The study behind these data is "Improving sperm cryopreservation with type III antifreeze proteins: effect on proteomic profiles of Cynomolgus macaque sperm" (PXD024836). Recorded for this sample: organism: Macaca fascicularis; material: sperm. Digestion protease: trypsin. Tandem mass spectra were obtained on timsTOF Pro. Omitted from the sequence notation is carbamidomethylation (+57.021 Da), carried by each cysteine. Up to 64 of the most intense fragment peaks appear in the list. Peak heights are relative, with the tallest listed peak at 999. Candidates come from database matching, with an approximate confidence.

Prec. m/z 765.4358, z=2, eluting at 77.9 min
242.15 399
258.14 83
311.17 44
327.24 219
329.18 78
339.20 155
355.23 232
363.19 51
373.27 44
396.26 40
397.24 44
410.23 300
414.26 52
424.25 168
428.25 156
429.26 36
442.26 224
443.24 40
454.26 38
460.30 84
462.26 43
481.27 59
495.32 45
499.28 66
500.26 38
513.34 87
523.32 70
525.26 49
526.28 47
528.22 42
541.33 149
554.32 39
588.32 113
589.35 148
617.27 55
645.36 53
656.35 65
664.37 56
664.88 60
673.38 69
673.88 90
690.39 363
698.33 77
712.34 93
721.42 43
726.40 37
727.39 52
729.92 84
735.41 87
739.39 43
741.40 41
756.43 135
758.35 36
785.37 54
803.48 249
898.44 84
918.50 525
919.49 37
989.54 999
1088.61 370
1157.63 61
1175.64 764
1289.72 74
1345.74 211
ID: AIGLSVADLTESILK
Probability: 0.99
Also possible: none found
Elemental formula: C68H120N16O23
Calculated monoisotopic mass: 1528.8712 Da
Mass error: -9.3 ppm
Share of listed intensity explained: 71%
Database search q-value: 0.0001
Precursor neutral mass: 1528.857 Da
Termini: one end was not made by the enzyme
Residues the ladder does not order: I13-K15
Ions assigned: 989.54: y9; 1175.64: y11; 918.50: y8; 242.15: b3; 1088.61: y10; 690.39: y6; 803.48: y7; 355.23: b4; 442.26: b5; 327.24: a4; 1345.74: y13; 424.25: b5-18; 541.33: b6; 589.35: y5; 756.43: parent-18^2; 588.32: y11^2; 673.88: y13^2 13C; 460.30: y4; 729.92: y14^2; 258.14: internal GLS; 523.32: b6-18; 673.38: y13^2; 1157.63: y11-18; 664.37: y13-18^2; 727.39: b8; 373.27: y3; 443.24: internal ESIL